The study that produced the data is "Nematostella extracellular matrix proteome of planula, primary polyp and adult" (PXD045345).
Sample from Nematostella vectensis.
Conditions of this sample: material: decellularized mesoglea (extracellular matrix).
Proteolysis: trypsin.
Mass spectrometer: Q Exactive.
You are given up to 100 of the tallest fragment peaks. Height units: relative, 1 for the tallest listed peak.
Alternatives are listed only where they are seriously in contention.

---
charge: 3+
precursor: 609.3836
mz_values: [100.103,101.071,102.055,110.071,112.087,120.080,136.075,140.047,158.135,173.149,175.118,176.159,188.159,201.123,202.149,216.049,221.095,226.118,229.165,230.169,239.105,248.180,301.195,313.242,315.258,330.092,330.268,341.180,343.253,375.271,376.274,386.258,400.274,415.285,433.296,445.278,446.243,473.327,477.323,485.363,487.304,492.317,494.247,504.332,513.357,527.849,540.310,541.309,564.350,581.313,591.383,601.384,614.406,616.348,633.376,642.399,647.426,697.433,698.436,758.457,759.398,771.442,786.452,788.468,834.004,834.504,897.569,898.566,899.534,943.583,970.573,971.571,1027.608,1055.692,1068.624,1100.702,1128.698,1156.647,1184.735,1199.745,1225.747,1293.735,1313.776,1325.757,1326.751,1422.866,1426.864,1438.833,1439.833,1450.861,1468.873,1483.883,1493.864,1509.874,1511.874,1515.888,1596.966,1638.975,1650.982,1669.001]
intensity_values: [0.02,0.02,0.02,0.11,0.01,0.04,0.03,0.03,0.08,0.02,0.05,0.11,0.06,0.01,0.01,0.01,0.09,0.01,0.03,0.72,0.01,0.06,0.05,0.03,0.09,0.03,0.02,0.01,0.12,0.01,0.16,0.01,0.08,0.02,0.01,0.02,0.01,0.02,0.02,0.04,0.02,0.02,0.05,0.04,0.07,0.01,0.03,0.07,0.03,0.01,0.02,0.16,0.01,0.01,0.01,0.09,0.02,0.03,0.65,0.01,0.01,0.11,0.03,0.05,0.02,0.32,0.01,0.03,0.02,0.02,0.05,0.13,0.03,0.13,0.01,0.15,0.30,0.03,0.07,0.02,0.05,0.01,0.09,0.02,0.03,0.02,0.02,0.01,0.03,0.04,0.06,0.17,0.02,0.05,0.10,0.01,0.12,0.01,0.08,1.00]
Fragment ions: 376.274 [y1 +K(tmt)], 504.332 [y2 +Q], 601.384 [y3 +P], 301.195 [y3²⁺], 698.436 [y4 +P], 1055.692 [y5 +K(tmt)], 1184.735 [y6 +E], 1313.776 [y7 +E], 1426.864 [y8 +I], 1483.883 [y9 +G], 343.253 [b1 +(tmt)-L], 400.274 [b2 +G], 513.357 [b3 +I], 642.399 [b4 +E], 771.442 [b5 +E], 1128.698 [b6 +K(tmt)], 1225.747 [b7 +P], 1450.861 [b9 +PQ], 487.304 [y2-NH3], 315.258 [a1], 485.363 [a3], 614.406 [a4], 1100.702 [a6], 1422.866 [a9], 616.348 [int(EEK(tmt))], 101.071 [imm. Q], 102.055 [imm. E], 230.169 [cleaved tag]
Hits:
- (tmt)-LGIEEK(tmt)PPQK(tmt) (confidence 0.99)
Mods: a TMT 6/10/11-plex tag on the N-terminus, a TMT 6/10/11-plex tag on K6 and a TMT 6/10/11-plex tag on K10
Formula: C75[13C]12H147N16[15N]3O22
Intensity explained: 49%
Backbone bonds with an ion: 9 of 9
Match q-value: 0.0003
Protein: RNA-polymerase II-associated protein 3-like C-terminal domain-containing protein (NEMVEDRAFT_v1g220540, A7T0P8)
Species: Nematostella vectensis
Precursor neutral mass: 1825.129 Da
Residues the ladder does not order: none